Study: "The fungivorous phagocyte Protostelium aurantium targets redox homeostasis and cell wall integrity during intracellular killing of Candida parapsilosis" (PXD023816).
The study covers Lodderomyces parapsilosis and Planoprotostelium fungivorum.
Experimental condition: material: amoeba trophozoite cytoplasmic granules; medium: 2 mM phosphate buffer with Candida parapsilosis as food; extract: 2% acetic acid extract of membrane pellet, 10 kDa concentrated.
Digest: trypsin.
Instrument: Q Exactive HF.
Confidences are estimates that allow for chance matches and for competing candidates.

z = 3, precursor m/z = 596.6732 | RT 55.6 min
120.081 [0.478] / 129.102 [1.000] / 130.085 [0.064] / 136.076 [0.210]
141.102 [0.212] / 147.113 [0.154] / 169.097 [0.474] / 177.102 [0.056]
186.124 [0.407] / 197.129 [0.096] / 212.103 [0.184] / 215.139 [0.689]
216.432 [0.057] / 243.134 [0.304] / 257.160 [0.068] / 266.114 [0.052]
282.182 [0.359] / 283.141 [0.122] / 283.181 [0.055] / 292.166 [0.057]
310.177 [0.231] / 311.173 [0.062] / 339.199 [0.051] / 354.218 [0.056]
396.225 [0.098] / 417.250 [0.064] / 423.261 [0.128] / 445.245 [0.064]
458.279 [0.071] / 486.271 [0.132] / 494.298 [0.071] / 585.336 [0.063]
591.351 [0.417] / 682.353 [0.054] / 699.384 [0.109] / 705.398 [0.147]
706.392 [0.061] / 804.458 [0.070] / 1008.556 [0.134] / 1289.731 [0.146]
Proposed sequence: LEAGKPALGFVNPALYK [99%]
Chemical formula: C85H134N20O22
Share of listed intensity explained: 90%
Source protein: Tripeptidyl peptidase I (PROFUN_10741, A0A2P6N7X9)
Species: Planoprotostelium fungivorum
Order taken from the database: L1-E2, A3-K5, P6-L8, G9-F10
Assignments:
y1 147.113
y2 310.177
y3 423.261
y4 494.298
y5 591.351
y6 705.398
y7 804.458
y9 1008.556
y12 1289.731
b2 243.134
y1-18 129.102
y1-17 130.085
y2-18 292.166
a2 215.139
int PA-28 141.102
int PA 169.097
int GK 186.124
int NP 212.103
int AGK 257.160
int PAL 282.182
int NPA 283.141
int VNP 311.173
int NPAL 396.225
int LGFV 417.250
int PALY 445.245
int PALGF 486.271
int PALGFV 585.336
immonium F 120.081
immonium Y 136.076